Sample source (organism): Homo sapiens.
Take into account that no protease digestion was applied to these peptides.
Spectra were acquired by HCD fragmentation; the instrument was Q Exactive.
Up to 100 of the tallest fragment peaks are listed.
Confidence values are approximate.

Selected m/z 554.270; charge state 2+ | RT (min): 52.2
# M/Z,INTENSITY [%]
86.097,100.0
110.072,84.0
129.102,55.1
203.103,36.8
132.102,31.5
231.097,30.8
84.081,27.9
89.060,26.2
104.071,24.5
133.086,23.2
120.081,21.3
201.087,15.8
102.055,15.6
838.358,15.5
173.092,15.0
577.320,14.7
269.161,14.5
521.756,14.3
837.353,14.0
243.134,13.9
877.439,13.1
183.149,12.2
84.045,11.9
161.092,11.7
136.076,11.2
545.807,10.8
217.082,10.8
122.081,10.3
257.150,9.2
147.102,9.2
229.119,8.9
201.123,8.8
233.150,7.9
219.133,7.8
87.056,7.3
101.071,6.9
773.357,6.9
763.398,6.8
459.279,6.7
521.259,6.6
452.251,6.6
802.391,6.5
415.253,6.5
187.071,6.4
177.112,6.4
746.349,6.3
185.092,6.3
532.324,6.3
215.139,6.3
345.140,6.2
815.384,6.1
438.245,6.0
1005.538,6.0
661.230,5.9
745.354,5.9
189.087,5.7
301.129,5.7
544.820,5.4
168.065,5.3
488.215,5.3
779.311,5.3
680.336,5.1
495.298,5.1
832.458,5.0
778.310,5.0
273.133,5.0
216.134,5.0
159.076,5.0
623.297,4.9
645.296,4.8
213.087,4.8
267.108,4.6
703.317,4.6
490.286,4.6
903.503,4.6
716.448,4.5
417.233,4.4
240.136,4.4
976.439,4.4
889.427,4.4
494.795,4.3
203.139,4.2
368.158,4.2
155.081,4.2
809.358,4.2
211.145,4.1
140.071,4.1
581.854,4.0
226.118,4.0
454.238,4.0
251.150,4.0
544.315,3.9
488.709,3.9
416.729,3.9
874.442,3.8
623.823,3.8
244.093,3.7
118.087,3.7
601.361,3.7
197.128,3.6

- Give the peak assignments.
  132.102 is y1; 233.150 is y2; 490.286 is y4; 577.320 is y5; 763.398 is y6; 877.439 is y7; 231.097 is b2; 345.140 is b3; 746.349 is b6; 976.439 is b8; 215.139 is y2-H2O; 213.087 is b2-H2O; 203.103 is a2; 84.045 is Imm-E-H2O; 84.081 is Imm-K-NH3; 86.097 is Imm-L/I; 87.056 is Imm-N; 102.055 is Imm-E

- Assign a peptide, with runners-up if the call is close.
    TENWSKETL 0.99